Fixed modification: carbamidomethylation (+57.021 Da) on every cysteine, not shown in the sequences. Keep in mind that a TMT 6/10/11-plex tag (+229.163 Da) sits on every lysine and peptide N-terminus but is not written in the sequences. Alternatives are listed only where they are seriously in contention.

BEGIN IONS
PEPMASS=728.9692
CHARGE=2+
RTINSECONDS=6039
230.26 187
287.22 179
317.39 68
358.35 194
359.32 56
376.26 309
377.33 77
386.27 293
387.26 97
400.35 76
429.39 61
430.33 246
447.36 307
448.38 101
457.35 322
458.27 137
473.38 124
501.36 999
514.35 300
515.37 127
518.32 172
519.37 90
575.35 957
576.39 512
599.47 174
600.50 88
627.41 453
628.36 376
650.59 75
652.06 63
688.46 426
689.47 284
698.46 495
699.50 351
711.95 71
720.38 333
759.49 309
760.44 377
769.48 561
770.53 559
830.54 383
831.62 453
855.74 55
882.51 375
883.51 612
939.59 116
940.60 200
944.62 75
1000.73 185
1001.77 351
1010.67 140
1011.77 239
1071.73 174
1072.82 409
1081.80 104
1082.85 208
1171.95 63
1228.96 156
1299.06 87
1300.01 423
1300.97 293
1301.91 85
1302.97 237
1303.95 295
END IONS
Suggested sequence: GVAGLAAIGAAK 99%
Elemental formula: C60[13C]8H119N15[15N]2O17 | Precursor error: +4.1 ppm | Intensity explained: 46% | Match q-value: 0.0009 | Protein: NAD(P) transhydrogenase, mitochondrial (PAPYR_8461, B0F474) | Location: 715-726 | Species: Paratrimastix pyriformis | Residues the ladder does not order: none
Ion assignments: 376.26 (y1), 447.36 (y2), 518.32 (y3), 575.35 (y4), 688.46 (y5), 759.49 (y6), 830.54 (y7), 1000.73 (y9), 1071.73 (y10), 287.22 (b1), 386.27 (b2), 457.35 (b3), 514.35 (b4), 627.41 (b5), 698.46 (b6), 769.48 (b7), 882.51 (b8), 939.59 (b9), 1010.67 (b10), 1081.80 (b11), 430.33 (y2-NH3), 599.47 (a5), 358.35 (a2 or y1-H2O), 377.33 (y1 iso1), 387.26 (b2 iso1), 448.38 (y2 iso1), 458.27 (b3 iso1), 515.37 (b4 iso1)

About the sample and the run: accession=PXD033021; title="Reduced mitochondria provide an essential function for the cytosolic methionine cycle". The sample material stems from Paratrimastix pyriformis. Experimental condition: material: cells; tmt channels: differential centrifugation subcellular fractions (LOPIT). Peptides were generated by digestion with trypsin. Instrument: Orbitrap Fusion; fragmentation: CID. Expect fragment mass errors of up to 0.5 m/z.